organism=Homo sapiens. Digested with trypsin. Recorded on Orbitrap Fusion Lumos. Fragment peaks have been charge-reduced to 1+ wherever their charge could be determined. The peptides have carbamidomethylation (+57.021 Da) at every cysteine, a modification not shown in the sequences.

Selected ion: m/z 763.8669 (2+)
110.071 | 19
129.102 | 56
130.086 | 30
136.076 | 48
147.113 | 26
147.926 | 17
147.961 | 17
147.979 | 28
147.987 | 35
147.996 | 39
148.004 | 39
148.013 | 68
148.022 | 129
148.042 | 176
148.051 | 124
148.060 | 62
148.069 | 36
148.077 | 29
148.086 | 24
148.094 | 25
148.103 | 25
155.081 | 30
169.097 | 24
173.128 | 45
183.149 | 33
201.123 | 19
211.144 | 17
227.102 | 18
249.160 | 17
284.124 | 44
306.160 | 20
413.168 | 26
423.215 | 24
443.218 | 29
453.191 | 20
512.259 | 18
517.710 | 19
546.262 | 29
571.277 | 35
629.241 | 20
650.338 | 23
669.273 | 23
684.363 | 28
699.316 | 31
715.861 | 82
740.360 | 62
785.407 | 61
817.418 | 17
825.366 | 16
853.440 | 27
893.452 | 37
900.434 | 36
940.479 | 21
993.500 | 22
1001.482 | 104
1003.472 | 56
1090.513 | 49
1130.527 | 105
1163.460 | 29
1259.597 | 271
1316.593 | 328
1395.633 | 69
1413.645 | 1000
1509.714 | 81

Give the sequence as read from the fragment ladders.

At charge 2+, a precursor m/z of 763.8669 gives a neutral mass of 1525.719 Da.

From a start of water plus a proton (19.018), the y ions read from the C-terminal end:
y2 306.160: +287.142 = a gap that may be M + R, or T + W (this step gives no order)
y3 443.218: +137.058 = H
y4 571.277: +128.059 = Q
y5 684.363: +113.086 = L/I
y6 785.407: +101.044 = T
y7 900.434: +115.027 = D
y8 1001.482: +101.048 = T
y9 1130.527: +129.045 = E
y? 1316.593: +186.066 = a gap that may be W, or A + D, or E + G (this step gives no order)
y? 1413.645: +97.052 = P
Step from the last y ion to MH+: 113.08 = L/I

What the steps support is LP<186.066>ETDTLQH<287.142>; they leave the rest open. I and L are not distinguished.

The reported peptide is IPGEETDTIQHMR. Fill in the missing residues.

GE weighs 186.064, for the gap of 186.066.
MR weighs 287.142, for the gap of 287.142.
Calculated mass 1525.719 Da; observed 1525.719 Da.

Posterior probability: 99%
Annotation: immonium H 110.071 | int PG 155.081 | a2+ 183.149 | b2+ 211.144 | int PGE 284.124 | y2+ 306.160 | int PGEE 413.168 | y3+ 443.218 | y4+ 571.277 | int PGEETD 629.241 | y5+ 684.363 | y6+ 785.407 | b8-H2O+ 825.366 | y7+ 900.434 | y8+ 1001.482 | y9+ 1130.527 | y11+ 1316.593 | y12-H2O+ 1395.633 | y12+ 1413.645